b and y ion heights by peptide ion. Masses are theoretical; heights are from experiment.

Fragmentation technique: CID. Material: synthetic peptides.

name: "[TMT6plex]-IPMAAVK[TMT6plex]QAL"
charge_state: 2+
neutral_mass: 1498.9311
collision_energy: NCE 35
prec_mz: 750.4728
data:
  - [1157.691, 100, "y9"]
  - [343.254, 40, "b1"]
  - [684.926, 27, "b9(2+)"]
  - [649.407, 14, "b8(2+)"]
  - [579.349, 9, "y9(2+)"]
  - [688.456, 7, "y4"]
  - [642.385, 5, "b4"]
  - [858.561, 5, "y6"]
  - [929.598, 5, "y7"]
  - [585.378, 4, "b7(2+)"]
  - [787.524, 4, "y5"]
  - [571.348, 3, "b3"]
  - [713.422, 3, "b5"]
  - [812.490, 2, "b6"]
  - [429.784, 1, "y6(2+)"]
  - [1060.639, 1, "y8"]

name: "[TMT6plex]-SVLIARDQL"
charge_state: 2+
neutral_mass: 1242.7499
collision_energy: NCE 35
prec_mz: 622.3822
data:
  - [492.806, 100, "b7(2+)"]
  - [556.835, 52, "b8(2+)"]
  - [642.439, 36, "b4"]
  - [529.355, 32, "b3"]
  - [435.292, 25, "b6(2+)"]
  - [828.494, 24, "y7"]
  - [713.476, 22, "b5"]
  - [416.271, 20, "b2"]
  - [602.326, 20, "y5"]
  - [715.410, 20, "y6"]
  - [317.202, 16, "b1"]
  - [927.562, 16, "y8"]
  - [531.289, 15, "y4"]
  - [358.208, 5, "y6(2+)"]
  - [414.751, 2, "y7(2+)"]
  - [869.577, 2, "b6"]
  - [984.604, 2, "b7"]
  - [375.187, 1, "y3"]
  - [464.285, 1, "y8(2+)"]

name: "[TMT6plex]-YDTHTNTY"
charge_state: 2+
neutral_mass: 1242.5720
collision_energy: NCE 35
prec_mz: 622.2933
data:
  - [531.756, 100, "b7(2+)"]
  - [508.260, 88, "b2"]
  - [481.232, 85, "b6(2+)"]
  - [746.367, 47, "b4"]
  - [736.326, 30, "y6"]
  - [847.415, 27, "b5"]
  - [424.211, 23, "b5(2+)"]
  - [373.687, 11, "b4(2+)"]
  - [609.308, 8, "b3"]
  - [283.129, 5, "y2"]
  - [498.219, 4, "y4"]
  - [961.458, 4, "b6"]
  - [393.234, 3, "b1"]
  - [397.172, 3, "y3"]
  - [635.278, 1, "y5"]